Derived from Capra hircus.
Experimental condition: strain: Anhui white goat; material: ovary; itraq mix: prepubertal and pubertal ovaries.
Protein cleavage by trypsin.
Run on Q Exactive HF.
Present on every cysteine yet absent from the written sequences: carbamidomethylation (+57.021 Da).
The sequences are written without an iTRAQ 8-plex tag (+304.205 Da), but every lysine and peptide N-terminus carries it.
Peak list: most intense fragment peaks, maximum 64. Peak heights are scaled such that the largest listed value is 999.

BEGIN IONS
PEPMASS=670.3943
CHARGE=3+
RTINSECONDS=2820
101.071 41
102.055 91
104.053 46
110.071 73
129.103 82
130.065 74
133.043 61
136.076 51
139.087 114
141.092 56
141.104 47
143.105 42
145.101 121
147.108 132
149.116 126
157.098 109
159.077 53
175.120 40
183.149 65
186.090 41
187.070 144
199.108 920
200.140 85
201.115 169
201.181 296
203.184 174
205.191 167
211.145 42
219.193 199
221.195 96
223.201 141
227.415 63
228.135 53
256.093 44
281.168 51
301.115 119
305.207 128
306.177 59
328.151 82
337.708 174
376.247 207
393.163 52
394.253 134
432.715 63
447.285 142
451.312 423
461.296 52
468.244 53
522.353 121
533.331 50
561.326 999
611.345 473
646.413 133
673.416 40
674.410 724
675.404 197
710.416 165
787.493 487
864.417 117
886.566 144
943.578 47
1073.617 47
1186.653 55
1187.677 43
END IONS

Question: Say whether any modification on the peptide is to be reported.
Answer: None to report.

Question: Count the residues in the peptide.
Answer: 13 amino acid residues.

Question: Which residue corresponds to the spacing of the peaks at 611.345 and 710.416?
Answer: Between the peaks lies a gap of 99.071, matching valine (V), for which the residue mass is 99.068.

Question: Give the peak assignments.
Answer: {"y1": 451.312, "y2": 611.345, "y2^2": 306.177, "y3": 710.416, "b1": 376.247, "b2": 447.285, "b3": 561.326, "b4": 674.410, "b5": 787.493, "b6": 886.566, "b7": 943.578, "b9": 1186.653, "a3": 533.331, "a4": 646.413, "VG-CO internal": 129.103, "VG internal": 157.098, "GE-CO internal": 159.077, "GE internal": 187.070, "NI-CO internal": 200.140, "NI internal": 228.135, "GEN internal": 301.115, "imm E": 102.055, "imm C(cam)": 133.043}

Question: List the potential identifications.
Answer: AANILVGENLVCK (prob. 0.99)

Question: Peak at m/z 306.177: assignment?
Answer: m/z 306.177 is assigned as y2^2, that is, the last 2 residues (CK), charge 2+.

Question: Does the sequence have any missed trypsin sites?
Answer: There are none.

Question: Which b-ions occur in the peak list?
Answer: b1, b2, b3, b4, b5, b6, b7 and b9.

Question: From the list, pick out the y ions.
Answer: y1, y2 and y3.